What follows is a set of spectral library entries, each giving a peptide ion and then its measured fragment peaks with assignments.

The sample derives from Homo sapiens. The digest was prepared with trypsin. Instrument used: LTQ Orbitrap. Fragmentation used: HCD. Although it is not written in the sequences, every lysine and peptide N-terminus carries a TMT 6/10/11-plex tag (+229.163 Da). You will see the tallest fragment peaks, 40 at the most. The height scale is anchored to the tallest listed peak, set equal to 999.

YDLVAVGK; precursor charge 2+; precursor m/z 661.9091
110.071 341
120.081 89
136.076 150 Y immonium
173.150 58
175.119 181
175.157 48
176.159 57
186.153 42
188.160 91
229.167 39
230.171 999 intact tag
248.181 332
343.255 44
349.244 37
365.240 61 a1
376.276 193 y1
377.238 71
393.235 81 b1
433.298 226 y2
436.277 51
448.274 69
508.261 436 b2
526.315 57
532.366 106 y3
540.311 61
576.337 36
593.351 59 a3
603.404 165 y4
621.346 188 b3
692.417 39 a4
702.471 73 y5
708.393 44
720.414 176 b4
791.451 196 b5
815.554 62 y6
890.521 54 b6
1164.679 44
1165.682 74
1166.702 54
1168.698 58
Reliability: almost certain

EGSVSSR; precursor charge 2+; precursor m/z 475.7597
112.087 294 R-NH3 immonium
115.087 185
116.071 243
147.076 77 int SS-CO
158.092 553 y1-NH3
175.071 91 int SS
175.119 985 y1
187.108 69 int SV
188.160 92
226.119 108
230.170 583 intact tag
245.125 316 y2-NH3
262.151 102 y2
314.146 79
331.219 151 a1
332.157 196 y3-NH3
349.183 99 y3
359.213 179 b1
416.236 138 b2
448.251 67 y4
460.754 100
466.754 226 precursor-H2O++
485.256 109 b3-H2O
503.267 999 b3
574.291 68 y6-H2O
574.341 344 a4
584.323 63 b4-H2O
591.283 96
592.306 516 y6
602.335 524 b4
661.373 140 a5
671.358 163 b5-H2O
689.366 331 b5
721.349 167
748.402 88
757.357 65
775.369 138
776.362 206
792.385 321
793.384 805
Reliability: almost certain

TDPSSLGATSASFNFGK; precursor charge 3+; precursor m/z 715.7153
110.071 533
120.081 397 F immonium
136.076 155
155.082 50
159.092 76
171.076 73
175.119 143
175.157 66
183.150 57
188.160 83
212.103 51
230.171 999 intact tag
235.120 51
248.181 455
343.255 108
376.276 331 y1
406.722 64
433.298 298 y2
440.308 85
444.238 85
446.245 200 b2
490.320 66
575.379 60
580.368 162 y3
603.367 143
616.380 64
630.331 72 b4
670.454 53
677.383 61 y4-NH3
683.406 153
694.410 138 y4
699.353 136 b5-H2O
717.363 264 b5
764.890 54
830.446 71 b6
841.474 53 y5
887.468 161 b7
928.509 69 y6
930.512 56 a8
958.506 86 b8
Reliability: almost certain

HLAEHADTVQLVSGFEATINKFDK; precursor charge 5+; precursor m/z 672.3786
110.071 253 H immonium
120.081 847 F immonium
177.102 113 int GF-CO
205.097 62 int GF
230.171 427 intact tag
248.181 86
277.119 78 int FE
376.276 363 y1
395.233 100
409.230 263 b5++
444.749 150 b6++
459.241 87
491.303 76 y2
498.320 78 y4++
502.262 546 b7++
530.774 96
538.789 85
543.781 875 b8-H2O++
552.786 569 b8++
555.340 358 y5++
579.317 110
580.308 71
588.323 162
593.315 367 b9-H2O++
602.320 307 b9++
610.834 193
611.884 188 y6++
638.372 155 y3
652.351 118
657.344 88 b10-H2O++
662.406 296 y7++
666.350 999 b10++
680.394 174 b4
697.925 373 y8++
722.892 273 b11++
753.442 69 y9-H2O++
762.446 194 y9++
817.450 76 b5
864.491 107 y11++
908.007 226 y12++
Reliability: highly likely

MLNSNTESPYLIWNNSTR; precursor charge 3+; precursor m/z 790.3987
110.071 205
115.087 76
120.081 186
136.076 111 Y immonium
147.059 63
159.092 73 W immonium
175.119 103 y1
199.108 49
226.119 50
227.103 47
230.170 437 intact tag
233.129 143
248.181 340
261.124 117
361.211 86 b1
374.208 54 int PYL
376.276 137
393.234 54
434.260 84
436.729 58
474.296 85 b2
494.281 86
534.324 49
562.319 250
565.319 222
588.338 156 b3
591.285 78 y5
663.367 401
675.368 86 b4
676.709 61
691.362 999
762.433 209
777.364 220 y6
890.451 187
1003.535 88 y8
1019.504 75 b7
1088.520 53 b8-H2O
1106.531 80 b8
1166.597 50 y9
1263.650 89 y10
Reliability: almost certain

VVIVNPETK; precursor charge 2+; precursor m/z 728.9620
110.071 74
173.150 48
175.156 52
185.165 41 int VI-CO
186.153 32
188.160 61
213.160 49 int VI
229.167 45
230.170 999 intact tag
248.181 95
301.244 354 a1
328.257 29
329.239 601 b1
376.276 222 y1
400.312 106 a2
428.307 722 b2
477.324 280 y2
513.397 92 a3
516.300 70
541.392 553 b3
546.293 33
601.391 30
606.368 41 y3
612.466 41 a4
616.313 101
629.382 48
640.460 284 b4
685.408 49 y4-H2O
702.419 33
703.419 703 y4
726.507 44 a5
754.503 227 b5
800.437 58 y5-NH3
817.462 301 y5
916.531 176 y6
1029.614 109 y7
1128.683 119 y8
1298.797 39
1299.789 85
1302.795 55
Reliability: almost certain